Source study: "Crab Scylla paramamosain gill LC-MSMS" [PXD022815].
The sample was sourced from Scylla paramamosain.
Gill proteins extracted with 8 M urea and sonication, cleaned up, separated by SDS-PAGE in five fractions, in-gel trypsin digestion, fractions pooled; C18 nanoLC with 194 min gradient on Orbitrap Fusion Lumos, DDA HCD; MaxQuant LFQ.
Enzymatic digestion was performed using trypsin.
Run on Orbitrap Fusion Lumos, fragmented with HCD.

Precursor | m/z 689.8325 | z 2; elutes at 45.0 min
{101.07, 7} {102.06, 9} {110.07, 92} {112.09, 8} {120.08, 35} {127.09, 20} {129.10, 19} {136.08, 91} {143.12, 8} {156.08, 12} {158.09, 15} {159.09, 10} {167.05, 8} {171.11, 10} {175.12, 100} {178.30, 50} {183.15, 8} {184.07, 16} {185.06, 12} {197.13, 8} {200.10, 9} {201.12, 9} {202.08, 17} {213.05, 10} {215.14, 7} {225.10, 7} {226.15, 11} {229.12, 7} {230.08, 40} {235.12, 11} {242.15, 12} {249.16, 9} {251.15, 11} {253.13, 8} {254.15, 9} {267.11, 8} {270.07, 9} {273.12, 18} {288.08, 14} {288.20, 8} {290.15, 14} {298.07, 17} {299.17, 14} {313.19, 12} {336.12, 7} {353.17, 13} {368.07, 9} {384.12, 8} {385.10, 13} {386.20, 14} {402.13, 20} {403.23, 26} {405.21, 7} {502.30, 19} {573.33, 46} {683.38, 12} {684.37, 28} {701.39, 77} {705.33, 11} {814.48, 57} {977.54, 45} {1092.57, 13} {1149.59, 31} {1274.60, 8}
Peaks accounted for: 175.12 is y(1) +R, 290.15 is y(2) +D, 403.23 is y(3) +L, 502.30 is y(4) +V, 573.33 is y(5) +A, 701.39 is y(6) +Q, 814.48 is y(7) +I, 977.54 is y(8) +Y, 1092.57 is y(9) +D, 1149.59 is y(10) +G, 230.08 is b(2) +ND, 402.13 is b(4) +GD, 158.09 is y(1)-NH3, 273.12 is y(2)-NH3, 386.20 is y(3)-NH3, 683.38 is y(6)-H2O, 684.37 is y(6)-NH3, 213.05 is b(2)-NH3, 270.07 is b(3)-NH3, 384.12 is b(4)-H2O, 385.10 is b(4)-NH3, 202.08 is a(2), 143.12 is internal AV-CO, 171.11 is internal AV, 200.10 is internal QA, 201.12 is internal LD-CO, 229.12 is internal LD, 242.15 is internal IQ, 288.08 is internal DGD, 299.17 is internal QAV, 313.19 is internal IQA, 336.12 is internal GDY, 405.21 is internal YIQ, 101.07 is imm(Q), 112.09 is imm(R-NH3), 136.08 is imm(Y)
Putative peptide: NDGDYIQAVLDR (confident, 99%)
Modified residues: none
Elemental formula: C58H91N17O22
Calculated mass: 1377.6525 Da
Error: -1.5 ppm
Share of listed intensity explained: 66%
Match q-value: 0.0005
Protein's organism: Scylla paramamosain
Observed mass: 1377.650 Da
Specificity: one end was not made by the enzyme
Order not shown by the fragments: N1-D2